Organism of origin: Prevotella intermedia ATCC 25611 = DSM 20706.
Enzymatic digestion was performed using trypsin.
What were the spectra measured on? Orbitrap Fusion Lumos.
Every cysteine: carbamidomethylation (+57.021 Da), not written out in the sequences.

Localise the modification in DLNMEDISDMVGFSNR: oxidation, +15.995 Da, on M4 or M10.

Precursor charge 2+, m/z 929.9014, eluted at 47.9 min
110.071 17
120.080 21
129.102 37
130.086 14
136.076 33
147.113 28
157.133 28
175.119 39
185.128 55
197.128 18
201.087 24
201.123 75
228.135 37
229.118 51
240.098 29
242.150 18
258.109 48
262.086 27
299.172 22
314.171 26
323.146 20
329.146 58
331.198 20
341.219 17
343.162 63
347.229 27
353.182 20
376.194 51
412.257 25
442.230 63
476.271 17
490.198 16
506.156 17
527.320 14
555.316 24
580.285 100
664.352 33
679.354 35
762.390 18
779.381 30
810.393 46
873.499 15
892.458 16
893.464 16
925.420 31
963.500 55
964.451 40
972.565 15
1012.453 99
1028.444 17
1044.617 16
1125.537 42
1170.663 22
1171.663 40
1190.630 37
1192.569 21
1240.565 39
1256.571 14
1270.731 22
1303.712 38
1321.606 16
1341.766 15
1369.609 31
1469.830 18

The modification must be on M4, not on M10, to fit y7 at 810.393, y9 at 1012.453 and y10 at 1125.537. Modification site M4, peptide DLNM(ox)EDISDMVGFSNR.

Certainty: 99%
Assignments: 120.08 (immonium F), 175.12 (y1), 201.12 (a2), 229.12 (b2), 343.16 (b3), 376.19 (y3), 490.20 (b4), 506.16 (int. NM(ox)ED), 580.29 (y5), 679.35 (y6), 810.39 (y7), 925.42 (y8), 1012.45 (y9), 1125.54 (y10), 1240.57 (y11), 1369.61 (y12)